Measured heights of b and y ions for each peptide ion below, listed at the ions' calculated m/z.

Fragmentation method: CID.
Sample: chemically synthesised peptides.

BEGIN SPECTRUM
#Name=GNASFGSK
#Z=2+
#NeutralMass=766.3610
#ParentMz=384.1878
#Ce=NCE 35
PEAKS
> 596.304,1.000 y6
> 525.267,0.697 y5
> 438.235,0.671 y4
> 172.072,0.501 b2
> 243.109,0.374 b3
> 291.166,0.316 y3
> 147.113,0.126 y1
> 330.141,0.110 b4
> 621.263,0.081 b7
> 234.145,0.071 y2
> 263.137,0.045 y5^2
> 534.231,0.033 b6
> 477.209,0.026 b5
> 710.347,0.007 y7
END SPECTRUM

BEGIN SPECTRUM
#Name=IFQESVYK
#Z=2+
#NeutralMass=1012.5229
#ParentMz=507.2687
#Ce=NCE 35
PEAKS
> 753.378,1.000 y6
> 261.160,0.273 b2
> 625.319,0.203 y5
> 900.446,0.138 y7
> 389.218,0.083 b3
> 450.727,0.061 y7^2
> 496.277,0.046 y4
> 377.193,0.043 y6^2
> 310.176,0.042 y2
> 867.425,0.023 b7
> 409.245,0.021 y3
> 518.261,0.021 b4
> 704.361,0.013 b6
> 605.293,0.009 b5
> 147.113,0.005 y1
> 313.163,0.002 y5^2
END SPECTRUM

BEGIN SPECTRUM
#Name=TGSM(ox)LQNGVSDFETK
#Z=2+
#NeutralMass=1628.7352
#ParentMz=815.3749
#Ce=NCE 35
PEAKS
> 726.330,1.000 y6
> 996.463,0.691 y9
> 882.420,0.516 y8
> 1124.522,0.327 y10
> 524.271,0.289 y4
> 1237.606,0.245 y11
> 904.419,0.226 b9
> 1106.478,0.214 b11
> 639.298,0.209 y5
> 1382.589,0.155 b13
> 736.340,0.154 y13^2
> 748.329,0.138 b7
> 634.286,0.131 b6
> 506.228,0.118 b5
> 825.399,0.096 y7
> 377.203,0.084 y3
> 1253.547,0.081 b12
> 692.824,0.078 y12^2
> 248.160,0.074 y2
> 393.144,0.051 b4
> 991.451,0.051 b10
> 1483.637,0.050 b14
> 619.307,0.034 y11^2
> 1384.641,0.029 y12
> 764.851,0.024 y14^2
> 413.203,0.016 y7^2
> 1471.673,0.011 y13
> 1528.695,0.006 y14
> 246.108,0.005 b3
END SPECTRUM